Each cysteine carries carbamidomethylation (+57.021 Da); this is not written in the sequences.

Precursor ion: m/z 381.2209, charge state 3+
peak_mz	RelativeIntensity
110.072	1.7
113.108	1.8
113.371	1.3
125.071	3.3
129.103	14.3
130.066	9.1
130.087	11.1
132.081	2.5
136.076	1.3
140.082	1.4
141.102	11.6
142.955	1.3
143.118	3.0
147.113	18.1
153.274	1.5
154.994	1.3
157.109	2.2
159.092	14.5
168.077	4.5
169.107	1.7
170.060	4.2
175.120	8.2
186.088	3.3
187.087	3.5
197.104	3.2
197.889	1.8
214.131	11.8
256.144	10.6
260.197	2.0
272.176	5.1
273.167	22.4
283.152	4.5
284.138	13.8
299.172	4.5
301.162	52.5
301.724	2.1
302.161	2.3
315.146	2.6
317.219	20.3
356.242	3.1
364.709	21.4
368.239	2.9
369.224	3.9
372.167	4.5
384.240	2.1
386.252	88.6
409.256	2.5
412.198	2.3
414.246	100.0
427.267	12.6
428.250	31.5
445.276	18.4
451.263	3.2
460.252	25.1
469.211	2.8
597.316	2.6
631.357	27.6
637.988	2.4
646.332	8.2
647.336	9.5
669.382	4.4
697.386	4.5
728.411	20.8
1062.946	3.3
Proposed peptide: RGSLPWQGLK
Chance of being right: 0.99
PTMs: none; Precursor mass error: +0.4 ppm; Observed mass: 1140.641 Da
Matched peaks: 129.103 [y1-H2O+] | 130.087 [y1-NH3+] | 147.113 [y1+] | 159.092 [immonium W] | 186.088 [int(QG)] | 197.104 [b2-NH3+] | 214.131 [b2+] | 260.197 [y2+] | 273.167 [a3+] | 283.152 [b3-H2O+] | 284.138 [b3-NH3+] | 299.172 [int(QGL)] | 301.162 [b3+] | 315.146 [int(WQ)] | 317.219 [y3+] | 364.709 [y6++] | 372.167 [int(WQG)] | 386.252 [a4+] | 412.198 [int(PWQ)] | 414.246 [b4+] | 427.267 [y4-H2O+] | 428.250 [y4-NH3+] | 445.276 [y4+] | 631.357 [y5+] | 669.382 [a6+] | 697.386 [b6+] | 728.411 [y6+]

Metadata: Source organism: Homo sapiens. The peptide ions were fragmented by HCD.